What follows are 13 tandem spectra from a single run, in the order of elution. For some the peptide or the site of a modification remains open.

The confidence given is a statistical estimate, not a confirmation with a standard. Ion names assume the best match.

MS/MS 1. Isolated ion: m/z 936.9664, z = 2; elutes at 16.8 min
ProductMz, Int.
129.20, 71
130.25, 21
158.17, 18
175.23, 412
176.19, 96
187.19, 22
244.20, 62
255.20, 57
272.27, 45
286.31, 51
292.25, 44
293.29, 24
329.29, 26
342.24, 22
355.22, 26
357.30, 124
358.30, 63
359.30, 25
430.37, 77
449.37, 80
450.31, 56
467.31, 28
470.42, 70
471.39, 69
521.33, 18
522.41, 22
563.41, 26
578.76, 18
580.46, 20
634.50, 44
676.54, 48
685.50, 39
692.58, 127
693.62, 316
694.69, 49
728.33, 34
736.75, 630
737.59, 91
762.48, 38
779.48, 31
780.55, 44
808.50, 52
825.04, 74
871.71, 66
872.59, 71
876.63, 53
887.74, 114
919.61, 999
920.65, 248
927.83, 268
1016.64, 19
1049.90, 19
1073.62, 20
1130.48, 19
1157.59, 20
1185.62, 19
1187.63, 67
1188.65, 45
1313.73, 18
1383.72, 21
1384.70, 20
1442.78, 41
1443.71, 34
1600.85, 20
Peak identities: 175.23 is y1 +R | 272.27 is y2 +P | 430.37 is y4 +AS | 887.74 is y8 | 1073.62 is y10 +GE | 1187.63 is y12 +GG | 736.75 is y15++ +AGR | 187.19 is b2 +VS | 286.31 is b3 +V | 685.50 is b7 | 1185.62 is b13 | 1313.73 is b14 +Q | 1442.78 is b15 +E | 1600.85 is b17 +AS | 158.17 is y1-NH3 | 255.20 is y2-NH3 | 342.24 is y3-NH3 | 1383.72 is y14-NH3 | 927.83 is precursor-H2O++ | 1188.65 is y12 13C | 1384.70 is y14-NH3 13C | 1443.71 is b15 13C
Matches:
  VSVDAGRGGGESLQEASPR selected as M+1	very strong
Protein's organism: Homo sapiens

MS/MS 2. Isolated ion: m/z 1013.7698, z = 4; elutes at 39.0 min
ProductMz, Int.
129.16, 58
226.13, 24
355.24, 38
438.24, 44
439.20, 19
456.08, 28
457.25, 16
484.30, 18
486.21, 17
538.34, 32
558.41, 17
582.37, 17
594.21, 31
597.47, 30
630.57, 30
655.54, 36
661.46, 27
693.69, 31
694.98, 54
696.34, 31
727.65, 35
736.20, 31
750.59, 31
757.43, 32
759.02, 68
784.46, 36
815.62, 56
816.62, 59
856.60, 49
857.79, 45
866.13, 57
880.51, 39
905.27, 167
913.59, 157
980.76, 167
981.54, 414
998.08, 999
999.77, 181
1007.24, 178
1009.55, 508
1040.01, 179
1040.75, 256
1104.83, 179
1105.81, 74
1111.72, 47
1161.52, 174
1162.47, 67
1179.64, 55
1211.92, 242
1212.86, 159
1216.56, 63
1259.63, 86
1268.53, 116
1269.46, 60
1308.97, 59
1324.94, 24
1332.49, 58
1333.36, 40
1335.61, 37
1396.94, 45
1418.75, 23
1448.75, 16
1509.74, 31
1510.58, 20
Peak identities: 438.24 is y4 | 594.21 is y5 +R | 856.60 is y7 +VY | 913.59 is y8 +G | 1111.72 is y10 +VV | 1418.75 is y13 +HAV | 1040.01 is y18++ | 1104.83 is y19++ +E | 1161.52 is y20++ +L | 1211.92 is y21++ +T | 1268.53 is y22++ +L | 1332.49 is y23++ +Q | 1396.94 is y24++ +E | 630.57 is b10++ | 694.98 is b11++ +E | 759.02 is b12++ +Q | 815.62 is b13++ +L | 866.13 is b14++ +T | 980.76 is b24+++ | 129.16 is y1-H2O | 226.13 is y2-H2O | 1259.63 is b10 or b20++
Matches:
  KM(+15.99)QQENMKPQEQLTLEPYERDHAVVVGVYRPPPK selected as M+1	moderate
  KMQQENM(+15.99)KPQEQLTLEPYERDHAVVVGVYRPPPK selected as M+1	very weak
The site of the modification is ambiguous.
Protein's organism: Homo sapiens

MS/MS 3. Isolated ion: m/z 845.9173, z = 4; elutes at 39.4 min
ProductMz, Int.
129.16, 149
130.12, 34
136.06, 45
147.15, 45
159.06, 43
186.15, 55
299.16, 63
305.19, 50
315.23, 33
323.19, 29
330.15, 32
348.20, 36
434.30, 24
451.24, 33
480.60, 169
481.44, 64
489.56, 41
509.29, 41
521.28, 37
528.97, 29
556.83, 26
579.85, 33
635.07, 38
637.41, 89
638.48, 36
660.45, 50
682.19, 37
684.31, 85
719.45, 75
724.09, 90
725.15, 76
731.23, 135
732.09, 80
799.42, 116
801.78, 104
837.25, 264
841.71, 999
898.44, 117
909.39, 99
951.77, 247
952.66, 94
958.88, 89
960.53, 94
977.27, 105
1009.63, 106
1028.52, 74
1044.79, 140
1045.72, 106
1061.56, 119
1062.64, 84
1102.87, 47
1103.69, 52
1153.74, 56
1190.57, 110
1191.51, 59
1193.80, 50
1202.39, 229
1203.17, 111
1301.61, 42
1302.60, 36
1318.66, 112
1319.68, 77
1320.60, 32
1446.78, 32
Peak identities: 147.15 is y1 +K | 305.19 is y3 +SA | 434.30 is y4 +E | 521.28 is y5 +S | 684.31 is y6 +Y | 799.42 is y7 +D | 898.44 is y8 +V | 1061.56 is y9 +Y | 1190.57 is y10 +E | 1318.66 is y11 +Q | 1446.78 is y12 +K | 724.09 is y12++ | 951.77 is y16++ | 1153.74 is y20++ | 1202.39 is y21++ +P | 801.78 is y21+++ | 909.39 is y24+++ +HGK | 186.15 is b2 +QG | 299.16 is b3 +L | 489.56 is b9++ | 129.16 is y1-H2O | 1301.61 is y11-NH3 | 509.29 is b5-H2O | 637.41 is b6-H2O | 960.53 is b9-NH3 | 136.06 is immonium Y | 159.06 is immonium W | 1062.64 is y9 13C | 1191.51 is y10 13C | 1302.60 is y11-NH3 13C | 1319.68 is y11 13C
Matches:
  QGLLDKHGKPTDSTPATWKQEYVDYSESAK selected as M+1	very strong
Protein's organism: Homo sapiens

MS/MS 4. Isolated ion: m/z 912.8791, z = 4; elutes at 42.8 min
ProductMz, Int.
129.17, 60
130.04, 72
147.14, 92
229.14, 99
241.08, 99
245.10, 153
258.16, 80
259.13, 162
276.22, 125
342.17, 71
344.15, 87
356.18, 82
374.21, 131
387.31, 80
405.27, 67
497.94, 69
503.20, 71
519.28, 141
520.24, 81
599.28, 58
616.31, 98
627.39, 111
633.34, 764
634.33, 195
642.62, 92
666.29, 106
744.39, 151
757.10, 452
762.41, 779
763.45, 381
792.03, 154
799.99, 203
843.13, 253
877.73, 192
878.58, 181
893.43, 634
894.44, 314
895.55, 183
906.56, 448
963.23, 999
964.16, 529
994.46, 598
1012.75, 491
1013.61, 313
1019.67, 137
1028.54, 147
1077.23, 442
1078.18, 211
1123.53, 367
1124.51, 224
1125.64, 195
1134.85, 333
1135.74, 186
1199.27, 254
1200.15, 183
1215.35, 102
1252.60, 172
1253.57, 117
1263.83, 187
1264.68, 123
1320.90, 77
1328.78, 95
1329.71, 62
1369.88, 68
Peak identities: none
Matches: none found

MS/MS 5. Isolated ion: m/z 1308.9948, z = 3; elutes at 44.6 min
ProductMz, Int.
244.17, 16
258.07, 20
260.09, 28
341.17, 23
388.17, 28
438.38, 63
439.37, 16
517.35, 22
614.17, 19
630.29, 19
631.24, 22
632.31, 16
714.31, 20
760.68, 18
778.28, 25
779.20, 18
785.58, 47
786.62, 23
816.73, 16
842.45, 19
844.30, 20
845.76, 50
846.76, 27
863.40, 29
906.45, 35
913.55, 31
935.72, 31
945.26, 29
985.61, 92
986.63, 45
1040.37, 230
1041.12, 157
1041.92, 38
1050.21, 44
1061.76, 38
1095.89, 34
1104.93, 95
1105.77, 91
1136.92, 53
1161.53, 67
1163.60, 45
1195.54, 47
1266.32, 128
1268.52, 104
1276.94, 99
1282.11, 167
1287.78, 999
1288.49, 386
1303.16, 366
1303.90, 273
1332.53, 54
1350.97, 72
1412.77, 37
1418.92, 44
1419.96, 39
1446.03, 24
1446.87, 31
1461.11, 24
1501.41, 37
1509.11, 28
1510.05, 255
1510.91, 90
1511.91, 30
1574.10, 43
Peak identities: 244.17 is y2 +PK | 341.17 is y3 +P | 438.38 is y4 +P | 913.55 is y8 | 1282.11 is y12 | 1418.92 is y13 +H | 1040.37 is y18++ | 1104.93 is y19++ +E | 1268.52 is y22++ +LTL | 1332.53 is y23++ +Q | 1461.11 is y25++ +QE | 260.09 is b2 +MQ | 388.17 is b3 +Q | 517.35 is b4 +E | 631.24 is b5 +N | 778.28 is b6 +M(+15.99) | 906.45 is b7 +K | 1195.54 is b19++ | 985.61 is b8-H2O | 439.37 is y4 13C | 986.63 is b8-H2O 13C | 1419.96 is y13 13C
Matches:
  MQQENM(+15.99)KPQEQLTLEPYERDHAVVVGVYRPPPK selected as M+2	very strong
Protein's organism: Homo sapiens

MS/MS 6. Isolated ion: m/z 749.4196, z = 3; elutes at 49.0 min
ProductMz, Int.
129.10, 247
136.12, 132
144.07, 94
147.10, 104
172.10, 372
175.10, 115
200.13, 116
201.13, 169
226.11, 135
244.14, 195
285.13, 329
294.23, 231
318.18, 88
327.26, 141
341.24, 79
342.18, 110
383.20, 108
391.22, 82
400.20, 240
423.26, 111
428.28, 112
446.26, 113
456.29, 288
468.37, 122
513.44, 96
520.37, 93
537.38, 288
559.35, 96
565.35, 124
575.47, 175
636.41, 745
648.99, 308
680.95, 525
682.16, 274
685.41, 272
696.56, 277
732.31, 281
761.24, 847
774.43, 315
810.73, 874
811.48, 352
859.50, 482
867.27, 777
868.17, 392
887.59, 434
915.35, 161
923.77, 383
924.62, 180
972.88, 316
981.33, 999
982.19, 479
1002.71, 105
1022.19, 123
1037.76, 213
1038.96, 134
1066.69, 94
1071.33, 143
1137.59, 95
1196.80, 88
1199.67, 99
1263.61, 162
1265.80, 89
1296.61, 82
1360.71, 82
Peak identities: 147.10 is y1 +K | 318.18 is y3 +NG | 446.26 is y4 +Q | 559.35 is y5 +I | 811.48 is y7 +DH | 1265.80 is y11 | 732.31 is y13++ +TP | 761.24 is y14++ +G | 810.73 is y15++ +V | 867.27 is y16++ +L | 923.77 is y17++ +I | 981.33 is y18++ +D | 1037.76 is y19++ +I | 172.10 is b2 +NG | 285.13 is b3 +I | 400.20 is b4 +D | 129.10 is y1-H2O | 428.28 is y4-H2O | 383.20 is b4-NH3 | 144.07 is a2
Matches:
  NGIDILVGTPGRIKDHIQNGK selected as M+1	very strong
Protein's organism: Homo sapiens

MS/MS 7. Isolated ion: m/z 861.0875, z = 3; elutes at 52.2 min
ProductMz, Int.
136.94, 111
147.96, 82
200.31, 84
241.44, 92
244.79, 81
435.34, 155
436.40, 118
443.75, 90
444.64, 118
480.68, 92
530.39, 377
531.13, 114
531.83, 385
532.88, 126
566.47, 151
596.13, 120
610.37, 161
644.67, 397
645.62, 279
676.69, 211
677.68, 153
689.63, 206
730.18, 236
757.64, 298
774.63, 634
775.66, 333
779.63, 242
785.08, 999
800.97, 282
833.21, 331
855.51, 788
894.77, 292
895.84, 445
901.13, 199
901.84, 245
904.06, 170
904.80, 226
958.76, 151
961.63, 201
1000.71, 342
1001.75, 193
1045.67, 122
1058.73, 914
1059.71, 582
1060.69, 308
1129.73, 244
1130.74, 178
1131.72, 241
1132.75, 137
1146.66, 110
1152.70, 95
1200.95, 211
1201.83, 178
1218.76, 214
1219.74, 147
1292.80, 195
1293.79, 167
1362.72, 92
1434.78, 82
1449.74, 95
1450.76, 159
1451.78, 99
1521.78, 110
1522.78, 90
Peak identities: 644.67 is y5 | 757.64 is y6 +L | 1000.71 is y8 +DQ | 1131.72 is y9 +M | 566.47 is y9++ | 1218.76 is y10 +S | 1434.78 is y12 +SE | 855.51 is y15++ +SST | 774.63 is b6 | 958.76 is b8 +PS | 1045.67 is b9 +S | 1362.72 is b12 +TSE | 1449.74 is b13 +S | 1129.73 is b10-NH3 | 1146.66 is b10 or b20++ | 775.66 is b6 13C | 1001.75 is y8 13C | 1130.74 is b10-NH3 13C | 1132.75 is y9 13C | 1219.74 is y10 13C
Matches:
  NDFRLQPSSTSESMDQLLNKNR selected as M+1	very strong
Protein's organism: Homo sapiens

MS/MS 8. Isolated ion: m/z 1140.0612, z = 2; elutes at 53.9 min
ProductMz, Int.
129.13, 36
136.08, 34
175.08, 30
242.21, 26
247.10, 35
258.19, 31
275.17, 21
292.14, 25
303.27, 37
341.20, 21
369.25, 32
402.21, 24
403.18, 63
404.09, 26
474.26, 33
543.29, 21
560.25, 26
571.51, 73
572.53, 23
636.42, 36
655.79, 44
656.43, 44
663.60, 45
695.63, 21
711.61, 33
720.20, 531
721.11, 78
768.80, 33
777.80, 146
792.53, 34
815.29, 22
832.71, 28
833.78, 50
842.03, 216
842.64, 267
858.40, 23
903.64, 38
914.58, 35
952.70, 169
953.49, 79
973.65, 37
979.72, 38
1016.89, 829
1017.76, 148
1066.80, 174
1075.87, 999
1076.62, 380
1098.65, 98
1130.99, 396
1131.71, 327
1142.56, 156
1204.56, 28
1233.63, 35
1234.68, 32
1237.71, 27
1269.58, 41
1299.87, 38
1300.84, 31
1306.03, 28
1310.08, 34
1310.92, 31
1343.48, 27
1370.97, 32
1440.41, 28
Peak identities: 303.27 is y2 +RK | 560.25 is y4 +QE | 914.58 is y8 | 1098.65 is y10 +PS | 663.60 is y12++ +AR | 720.20 is y13++ +L | 777.80 is y14++ +D | 842.03 is y15++ +E | 1016.89 is y18++ +SFD | 247.10 is b2 +MD | 1066.80 is b19++ | 129.13 is y1-H2O | 543.29 is y4-NH3 | 1237.71 is y11-NH3 | 1130.99 is precursor-H2O++
Matches:
  MDSFDEDLARPSGLLAQERK selected as M+1	very strong
Protein's organism: Homo sapiens

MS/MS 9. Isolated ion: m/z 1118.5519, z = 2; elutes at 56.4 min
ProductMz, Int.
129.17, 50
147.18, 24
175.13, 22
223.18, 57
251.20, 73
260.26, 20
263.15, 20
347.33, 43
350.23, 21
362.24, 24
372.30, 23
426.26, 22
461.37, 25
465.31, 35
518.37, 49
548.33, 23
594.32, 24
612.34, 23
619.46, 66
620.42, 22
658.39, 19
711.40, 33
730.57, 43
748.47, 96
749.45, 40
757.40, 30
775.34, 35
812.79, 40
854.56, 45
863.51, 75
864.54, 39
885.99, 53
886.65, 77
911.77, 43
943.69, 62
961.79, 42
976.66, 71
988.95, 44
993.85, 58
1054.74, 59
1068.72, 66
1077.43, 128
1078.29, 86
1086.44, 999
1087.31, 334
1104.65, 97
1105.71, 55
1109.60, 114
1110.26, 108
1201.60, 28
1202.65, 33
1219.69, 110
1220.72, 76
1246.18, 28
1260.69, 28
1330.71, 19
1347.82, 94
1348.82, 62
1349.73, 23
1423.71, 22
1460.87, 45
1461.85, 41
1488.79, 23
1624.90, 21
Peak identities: 147.18 is y1 +K | 260.26 is y2 +L | 347.33 is y3 +S | 461.37 is y4 +N | 518.37 is y5 +G | 619.46 is y6 +T | 748.47 is y7 +E | 863.51 is y8 +D | 976.66 is y9 +L | 1104.65 is y10 +K | 1219.69 is y11 +D | 1347.82 is y12 +K | 1460.87 is y13 +L | 885.99 is y15++ +M(+15.99)Y | 943.69 is y16++ +D | 251.20 is b2 +SY | 350.23 is b3 +V | 465.31 is b4 +D | 612.34 is b5 +M(+15.99) | 775.34 is b6 +Y | 129.17 is y1-H2O | 1201.60 is y11-H2O | 1202.65 is y11-NH3 | 1330.71 is y12-NH3 | 594.32 is b5-H2O | 757.40 is b6-H2O | 223.18 is a2 | 620.42 is y6 13C | 749.45 is y7 13C | 864.54 is y8 13C | 1105.71 is y10 13C | 1220.72 is y11 13C | 1348.82 is y12 13C | 1461.85 is y13 13C
Matches:
  SYVDM(+15.99)YLKDKLDETGNSLK selected as M+1	very strong
Protein's organism: Homo sapiens

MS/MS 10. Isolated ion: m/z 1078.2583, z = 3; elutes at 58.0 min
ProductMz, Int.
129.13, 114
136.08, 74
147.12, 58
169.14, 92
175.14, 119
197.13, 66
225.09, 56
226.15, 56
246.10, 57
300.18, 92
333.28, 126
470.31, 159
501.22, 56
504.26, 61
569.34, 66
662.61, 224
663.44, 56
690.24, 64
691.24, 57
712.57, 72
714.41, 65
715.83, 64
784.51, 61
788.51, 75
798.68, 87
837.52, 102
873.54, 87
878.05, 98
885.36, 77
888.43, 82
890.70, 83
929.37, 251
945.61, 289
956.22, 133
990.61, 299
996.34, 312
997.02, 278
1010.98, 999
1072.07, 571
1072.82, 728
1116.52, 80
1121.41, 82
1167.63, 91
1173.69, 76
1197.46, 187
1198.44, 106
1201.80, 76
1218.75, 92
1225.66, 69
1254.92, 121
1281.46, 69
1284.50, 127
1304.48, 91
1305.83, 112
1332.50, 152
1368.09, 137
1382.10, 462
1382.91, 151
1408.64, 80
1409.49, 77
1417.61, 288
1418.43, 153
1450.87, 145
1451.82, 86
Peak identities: 147.12 is y1 +K | 246.10 is y2 +V | 333.28 is y3 +S | 470.31 is y4 +H | 569.34 is y5 +V | 1167.63 is y11 | 662.61 is y12++ +R | 1197.46 is y22++ | 798.68 is y22+++ | 1254.92 is y23++ +D | 1417.61 is y26++ +PLD | 1010.98 is y28+++ +PV | 300.18 is b3 +MAP | 1332.50 is b25++ | 1382.10 is b26++ +V | 996.34 is b28+++ +HS | 129.13 is y1-H2O | 1305.83 is y12-H2O | 175.14 is a2 | 888.43 is b17-H2O++ or b25+++ | 1072.07 is precursor-H2O+++
Matches:
  MAPVPLDDSNRPASLTKDRLLASTLVHSVK selected as M+1	strong
Protein's organism: Homo sapiens

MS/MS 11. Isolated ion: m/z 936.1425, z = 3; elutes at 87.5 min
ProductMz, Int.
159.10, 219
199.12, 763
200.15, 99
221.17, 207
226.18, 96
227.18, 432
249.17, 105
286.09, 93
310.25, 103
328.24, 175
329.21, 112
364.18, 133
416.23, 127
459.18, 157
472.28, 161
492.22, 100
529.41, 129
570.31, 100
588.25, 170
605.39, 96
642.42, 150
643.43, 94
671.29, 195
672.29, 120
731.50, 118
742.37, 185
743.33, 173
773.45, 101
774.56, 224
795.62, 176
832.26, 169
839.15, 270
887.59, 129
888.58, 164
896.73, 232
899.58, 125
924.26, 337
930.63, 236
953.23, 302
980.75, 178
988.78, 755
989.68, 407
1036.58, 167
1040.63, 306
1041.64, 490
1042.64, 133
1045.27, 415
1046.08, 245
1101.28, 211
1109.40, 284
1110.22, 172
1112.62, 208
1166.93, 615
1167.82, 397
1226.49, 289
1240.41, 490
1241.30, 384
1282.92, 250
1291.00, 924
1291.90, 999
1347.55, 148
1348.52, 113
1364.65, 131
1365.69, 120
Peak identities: 416.23 is y4 | 529.41 is y5 +L | 642.42 is y6 +L | 899.58 is y9 +GTV | 1364.65 is y11 +GC(+305.07) | 795.62 is y13++ +PK | 839.15 is y14++ +S | 896.73 is y15++ +D | 953.23 is y16++ +L | 988.78 is y17++ +A | 1045.27 is y18++ +L | 1109.40 is y19++ +Q | 1166.93 is y20++ +D | 1240.41 is y21++ +F | 1291.00 is y22++ +T | 227.18 is b2 +IL | 328.24 is b3 +T | 887.59 is y15-H2O++ | 310.25 is b3-H2O | 1112.62 is b10-H2O | 199.12 is a2 | 1347.55 is y23++ or y11-NH3 | 1365.69 is y11 13C
Matches:
  ILTFDQLALDSPKGC(+305.07)GTVLLSGPR	strong
Precursor mass error: +0.6 ppm; Protein's organism: Homo sapiens

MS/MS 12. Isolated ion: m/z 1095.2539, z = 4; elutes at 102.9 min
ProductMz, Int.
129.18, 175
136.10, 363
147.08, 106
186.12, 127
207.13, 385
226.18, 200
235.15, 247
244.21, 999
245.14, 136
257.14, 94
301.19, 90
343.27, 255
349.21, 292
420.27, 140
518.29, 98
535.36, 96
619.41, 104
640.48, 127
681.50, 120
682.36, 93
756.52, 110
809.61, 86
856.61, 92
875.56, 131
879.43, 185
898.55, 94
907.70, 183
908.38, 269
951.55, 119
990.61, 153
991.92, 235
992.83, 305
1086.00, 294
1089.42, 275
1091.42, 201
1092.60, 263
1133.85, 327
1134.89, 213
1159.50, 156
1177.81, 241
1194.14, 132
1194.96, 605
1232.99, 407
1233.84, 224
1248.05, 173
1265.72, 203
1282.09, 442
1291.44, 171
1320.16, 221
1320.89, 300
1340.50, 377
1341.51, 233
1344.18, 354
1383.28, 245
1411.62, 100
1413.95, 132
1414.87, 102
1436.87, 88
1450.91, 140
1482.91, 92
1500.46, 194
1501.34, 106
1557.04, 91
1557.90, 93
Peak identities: 147.08 is y1 +K | 244.21 is y2 +P | 343.27 is y3 +V | 619.41 is y5 +YL | 875.56 is y7 +QQ | 990.61 is y8 +D | 1265.72 is y11 +ACT | 856.61 is y15++ | 1340.50 is y24++ | 1413.95 is y25++ +F | 1232.99 is y33+++ | 1282.09 is y34+++ +F | 1320.16 is y35+++ +D | 235.15 is b2 +AY | 349.21 is b3 +N | 420.27 is b4 +A | 535.36 is b5 +D | 898.55 is b16++ | 1450.91 is b26++ | 1500.46 is b27++ +V | 1557.04 is b28++ +L | 129.18 is y1-H2O | 226.18 is y2-H2O | 518.29 is b5-NH3 | 207.13 is a2 | 136.10 is immonium Y
Matches:
  AYNADFDGDEMNAHFPQSELGRAEAYVLACTDQQYLVPK selected as M+1	strong
Protein's organism: Homo sapiens

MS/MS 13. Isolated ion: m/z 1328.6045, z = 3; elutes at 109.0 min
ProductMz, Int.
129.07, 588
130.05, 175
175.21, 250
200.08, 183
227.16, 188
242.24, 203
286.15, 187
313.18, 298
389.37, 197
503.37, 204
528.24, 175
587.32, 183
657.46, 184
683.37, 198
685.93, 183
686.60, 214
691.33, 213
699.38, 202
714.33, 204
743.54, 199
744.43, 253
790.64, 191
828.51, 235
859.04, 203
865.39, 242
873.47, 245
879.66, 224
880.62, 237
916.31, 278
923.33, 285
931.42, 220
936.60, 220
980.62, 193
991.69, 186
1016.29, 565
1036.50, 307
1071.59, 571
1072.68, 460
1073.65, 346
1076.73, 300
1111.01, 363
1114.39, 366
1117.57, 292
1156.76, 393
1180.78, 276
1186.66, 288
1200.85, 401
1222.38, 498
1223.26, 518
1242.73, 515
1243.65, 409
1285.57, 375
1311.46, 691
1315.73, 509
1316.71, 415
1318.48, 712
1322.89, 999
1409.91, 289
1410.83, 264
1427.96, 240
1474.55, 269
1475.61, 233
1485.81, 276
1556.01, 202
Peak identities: 175.21 is y1 +R | 389.37 is y3 +LT | 699.38 is y5 +FY | 1071.59 is y8 +PFQ | 1242.73 is y10 +GN | 685.93 is y11++ +K | 1485.81 is y12 +D | 743.54 is y12++ | 865.39 is y14++ +ML | 923.33 is y15++ +D | 1016.29 is y16++ +W | 1222.38 is y20++ | 1315.73 is y22++ +GE | 1409.91 is y24++ +TS | 1474.55 is y25++ +E | 1556.01 is y26++ +Y | 242.24 is b2 +LK | 744.43 is b6 | 873.47 is b7 +E | 1036.50 is b8 +Y | 1243.65 is y10 13C
Matches:
  LKEEEDEYETSGEGQDIWDMLDKGNPFQFYLTR selected as M+1	very strong
Protein's organism: Homo sapiens

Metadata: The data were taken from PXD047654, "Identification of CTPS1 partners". Organism: Homo sapiens. The study asks which proteins associate with the CTP synthetase CTPS1. GFP-tagged CTPS1 or GFP alone was stably expressed in CTPS1-knockout HEK293T cells and pulled down with anti-GFP beads for interactor identification by LC-MS/MS, with four independent samples per bait. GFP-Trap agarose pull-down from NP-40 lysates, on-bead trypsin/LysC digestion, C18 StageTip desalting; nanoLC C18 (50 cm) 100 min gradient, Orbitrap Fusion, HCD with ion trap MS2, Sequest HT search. Experimental condition: strain: HEK293T; material: cells; extract: GFP-Trap immunoprecipitate, on-bead tryptic digest. Protease used: trypsin. Fragmentation: HCD; instrument: Orbitrap Fusion. Fragment m/z values are accurate only to about 0.5.